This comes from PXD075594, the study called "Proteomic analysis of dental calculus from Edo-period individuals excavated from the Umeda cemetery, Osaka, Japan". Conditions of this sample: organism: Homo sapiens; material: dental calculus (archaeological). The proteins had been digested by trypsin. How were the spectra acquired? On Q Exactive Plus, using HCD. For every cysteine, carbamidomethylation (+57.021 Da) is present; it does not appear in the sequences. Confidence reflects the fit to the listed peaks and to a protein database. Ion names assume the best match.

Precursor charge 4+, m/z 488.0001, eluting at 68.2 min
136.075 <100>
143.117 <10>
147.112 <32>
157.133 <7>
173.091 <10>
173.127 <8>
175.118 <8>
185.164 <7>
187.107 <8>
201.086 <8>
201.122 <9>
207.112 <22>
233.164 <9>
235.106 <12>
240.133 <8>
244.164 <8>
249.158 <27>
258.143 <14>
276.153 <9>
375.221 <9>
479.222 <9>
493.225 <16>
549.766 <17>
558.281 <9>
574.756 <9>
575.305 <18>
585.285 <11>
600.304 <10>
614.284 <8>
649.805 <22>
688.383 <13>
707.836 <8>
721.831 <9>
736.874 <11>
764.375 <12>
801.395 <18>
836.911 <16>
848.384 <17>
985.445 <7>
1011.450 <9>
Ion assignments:
136.075 imm(Y)
147.112 y1
173.091 int. AE-CO
201.086 int. AE
207.112 int. YA-CO
235.106 int. YA
249.158 a2
258.143 y2-H2O
276.153 y2
375.221 y3
558.281 y15+++
575.305 y5
688.383 y6
736.874 y13++
801.395 y14++
836.911 y15++
Leading candidate: IYAESFRGAEHLAEVQ[Deamidated]K
Estimated confidence: 99%
Alternative assignments: none close
Modifications: deamidation on Q16; Formula: C87H133N23O28; Mass error: +1.2 ppm; Observed mass: 1947.971 Da